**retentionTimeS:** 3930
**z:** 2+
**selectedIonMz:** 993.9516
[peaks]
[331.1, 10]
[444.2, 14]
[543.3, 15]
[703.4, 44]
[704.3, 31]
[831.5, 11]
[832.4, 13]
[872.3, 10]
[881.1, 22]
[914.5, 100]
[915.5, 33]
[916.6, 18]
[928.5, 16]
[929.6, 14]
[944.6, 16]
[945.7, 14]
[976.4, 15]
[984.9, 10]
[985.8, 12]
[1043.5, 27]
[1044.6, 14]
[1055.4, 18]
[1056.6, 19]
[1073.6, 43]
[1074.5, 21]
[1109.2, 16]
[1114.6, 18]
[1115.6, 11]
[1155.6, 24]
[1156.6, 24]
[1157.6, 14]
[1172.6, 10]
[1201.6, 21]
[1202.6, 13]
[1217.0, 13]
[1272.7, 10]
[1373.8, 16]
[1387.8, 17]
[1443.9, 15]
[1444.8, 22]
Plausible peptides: {"LIQNMDASAEPC(+57.02)TDFFK": 0.90}
Molecular formula: C86H131N21O29S2
Calculated mass: 1985.8863 Da
Explained intensity: 51%
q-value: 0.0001
Observed mass: 1985.889 Da
Labelled peaks:
914.5: y7
1043.5: y8
1114.6: y9
1201.6: y10
1272.7: y11
1387.8: y12
881.1: y15²⁺
944.6: b9
1073.6: b10
928.5: y16-H2O²⁺
1056.6: b10-NH3
984.9: prec-H2O²⁺
915.5: y7 isotope
1044.6: y8 isotope
1074.5: b10 isotope
1115.6: y9 isotope
1202.6: y10 isotope

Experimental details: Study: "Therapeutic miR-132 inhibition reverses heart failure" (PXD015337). The biological material was derived from Rattus norvegicus. Membrane protein extraction (Mem-PER kit), urea/thiourea denaturation, DTT/iodoacetamide, acetone precipitation, trypsin digestion, C18 cleanup; nanoLC 2 h gradient, Orbitrap Fusion Lumos, CID MS2 in ion trap; each sample injected twice. Recorded for this sample: material: neonatal rat cardiomyocytes, membrane protein fraction. Peptides were generated by digestion with trypsin. Recorded on Orbitrap Fusion Lumos. Expect fragment mass errors of up to 0.5 m/z.